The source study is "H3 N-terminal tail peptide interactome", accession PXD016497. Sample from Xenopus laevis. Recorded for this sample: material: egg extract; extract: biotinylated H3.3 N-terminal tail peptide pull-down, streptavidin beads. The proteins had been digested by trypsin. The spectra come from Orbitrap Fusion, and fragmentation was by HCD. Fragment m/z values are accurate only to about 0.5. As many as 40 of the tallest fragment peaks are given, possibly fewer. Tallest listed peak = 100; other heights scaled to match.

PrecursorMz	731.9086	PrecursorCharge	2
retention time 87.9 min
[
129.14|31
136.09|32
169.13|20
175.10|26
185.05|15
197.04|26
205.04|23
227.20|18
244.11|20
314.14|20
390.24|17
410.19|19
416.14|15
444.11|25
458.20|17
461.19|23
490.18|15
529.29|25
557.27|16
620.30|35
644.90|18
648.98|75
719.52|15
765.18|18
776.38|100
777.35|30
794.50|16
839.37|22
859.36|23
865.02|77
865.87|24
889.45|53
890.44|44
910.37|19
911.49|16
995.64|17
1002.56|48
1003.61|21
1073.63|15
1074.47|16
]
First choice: FGANALLGVSLAVCK
Confidence: toss-up
Alternatives: FGANAILGVSLAVCK (toss-up)
The sequence fits with Ile and with Leu.
Neutral mass: 1461.803 Da
Ion assignments under the best match: y6 at 620.30 | y7 at 719.52 | y8 at 776.38 | y9 at 889.45 | y10 at 1002.56 | y11 at 1073.63 | b2 at 205.04 | b4 at 390.24 | b5 at 461.19 | y1-H2O at 129.14 | b5-NH3 at 444.11 | b6-NH3 at 557.27 | y8 13C at 777.35 | y10 13C at 1003.61